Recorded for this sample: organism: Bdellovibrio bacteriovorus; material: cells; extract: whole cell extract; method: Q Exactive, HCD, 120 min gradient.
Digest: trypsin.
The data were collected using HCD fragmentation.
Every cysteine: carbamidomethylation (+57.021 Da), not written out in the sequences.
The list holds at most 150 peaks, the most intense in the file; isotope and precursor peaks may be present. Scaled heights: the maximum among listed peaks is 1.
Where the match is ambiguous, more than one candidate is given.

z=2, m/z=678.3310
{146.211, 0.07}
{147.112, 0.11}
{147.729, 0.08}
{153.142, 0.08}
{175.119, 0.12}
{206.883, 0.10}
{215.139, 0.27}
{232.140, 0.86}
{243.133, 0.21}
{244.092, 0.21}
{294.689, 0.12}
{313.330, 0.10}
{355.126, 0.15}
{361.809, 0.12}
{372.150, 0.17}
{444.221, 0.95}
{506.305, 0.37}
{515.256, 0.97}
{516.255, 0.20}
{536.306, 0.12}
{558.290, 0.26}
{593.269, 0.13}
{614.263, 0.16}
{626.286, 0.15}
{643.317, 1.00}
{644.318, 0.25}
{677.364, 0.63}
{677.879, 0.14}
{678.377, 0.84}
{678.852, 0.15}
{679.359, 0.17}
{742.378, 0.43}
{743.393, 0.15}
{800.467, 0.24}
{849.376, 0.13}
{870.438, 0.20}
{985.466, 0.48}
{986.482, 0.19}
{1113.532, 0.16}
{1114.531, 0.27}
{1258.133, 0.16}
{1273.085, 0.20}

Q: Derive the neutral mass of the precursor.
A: (m/z − 1.00728) × 2 = 1354.647 Da.

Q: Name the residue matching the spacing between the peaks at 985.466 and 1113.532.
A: The spacing of 128.066 matches glutamine (Q), whose residue mass is 128.059.

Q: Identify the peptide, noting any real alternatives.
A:
#1 IEQDQVQAPDGR - firm, 99%

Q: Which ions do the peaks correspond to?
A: 175.12 y1; 215.14 a2; 232.14 y2; 243.13 b2; 244.09 internal-QD; 372.15 internal-QDQ; 444.22 y4; 515.26 y5; 516.26 y5 13C; 626.29 y6-NH3; 643.32 y6; 644.32 y6 13C; 742.38 y7; 870.44 y8; 985.47 y9; 1113.53 y10

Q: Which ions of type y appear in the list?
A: y1, y2, y4, y5, y6, y7, y8, y9 and y10.

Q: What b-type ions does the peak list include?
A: b2.